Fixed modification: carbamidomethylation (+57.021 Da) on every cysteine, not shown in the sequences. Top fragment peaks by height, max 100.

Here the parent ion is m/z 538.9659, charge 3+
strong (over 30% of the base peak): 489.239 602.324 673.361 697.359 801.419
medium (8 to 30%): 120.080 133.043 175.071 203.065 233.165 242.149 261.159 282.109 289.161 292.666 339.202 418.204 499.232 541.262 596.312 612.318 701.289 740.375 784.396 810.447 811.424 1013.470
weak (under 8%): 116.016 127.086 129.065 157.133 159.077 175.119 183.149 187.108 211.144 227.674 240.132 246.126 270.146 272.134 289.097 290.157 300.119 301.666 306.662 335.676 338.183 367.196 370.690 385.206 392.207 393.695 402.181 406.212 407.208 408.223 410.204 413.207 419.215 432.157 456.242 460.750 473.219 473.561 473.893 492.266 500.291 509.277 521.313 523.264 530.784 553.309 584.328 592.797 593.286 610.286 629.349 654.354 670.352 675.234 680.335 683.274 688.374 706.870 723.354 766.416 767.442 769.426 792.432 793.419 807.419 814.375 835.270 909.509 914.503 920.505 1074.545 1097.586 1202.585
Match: FLASVSTVLTSK(carb)YR
Estimated probability: 90%
Calculated mass: 1613.8777 Da
Precursor mass error: -1.1 ppm
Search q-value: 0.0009
From protein: Hemoglobin subunit alpha (HBA1, P69905)
Taxon: Homo sapiens
Neutral mass: 1613.876 Da
Peak annotations:
120.08	F immonium
175.12	y1
233.17	a2
261.16	b2
338.18	y2
492.27	y3-NH3
500.29	b5-H2O
509.28	y3
596.31	y4
680.34	y5-NH3
688.37	b7-H2O
697.36	y5
792.43	y6-H2O
793.42	y6-NH3
810.45	y6
909.51	y7
1097.59	y9

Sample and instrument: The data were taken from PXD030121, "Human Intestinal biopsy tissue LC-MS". Species: Homo sapiens. The sample: material: colon biopsy tissue; clinical group: severe ulcerative colitis; treatment: none (no infliximab history). Digested with trypsin. Instrument: Orbitrap Exploris 480; fragmentation: HCD.